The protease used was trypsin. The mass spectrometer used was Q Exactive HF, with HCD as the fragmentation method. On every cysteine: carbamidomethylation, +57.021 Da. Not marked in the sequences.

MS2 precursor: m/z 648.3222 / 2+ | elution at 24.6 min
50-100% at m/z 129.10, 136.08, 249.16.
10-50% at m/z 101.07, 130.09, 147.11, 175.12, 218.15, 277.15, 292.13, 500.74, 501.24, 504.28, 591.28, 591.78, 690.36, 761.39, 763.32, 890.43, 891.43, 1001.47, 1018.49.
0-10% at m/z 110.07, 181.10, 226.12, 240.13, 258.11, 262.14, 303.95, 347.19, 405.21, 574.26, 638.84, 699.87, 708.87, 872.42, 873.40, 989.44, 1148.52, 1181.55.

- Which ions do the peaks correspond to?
  147.11 (y1) | 218.15 (y2) | 347.19 (y3) | 763.32 (y6) | 891.43 (y7) | 591.78 (y9^2) | 277.15 (b2) | 405.21 (b3) | 129.10 (y1-H2O) | 130.09 (y1-NH3) | 873.40 (y7-H2O) | 1001.47 (y8-H2O) | 501.24 (y8-H2O^2) | 249.16 (a2) | 292.13 (int. YQ) | 101.07 (Q immonium) | 136.08 (Y immonium)

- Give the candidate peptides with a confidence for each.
  - LYQKDWDEAK, probability 90%
Another precursor seems to contribute: LYQEAWNKDK, 2+, precursor 647.82. Ions: 262.14 (y2) | 504.28 (y4) | 690.36 (y5) | 761.39 (y6) | 890.43 (y7) | 1018.49 (y8)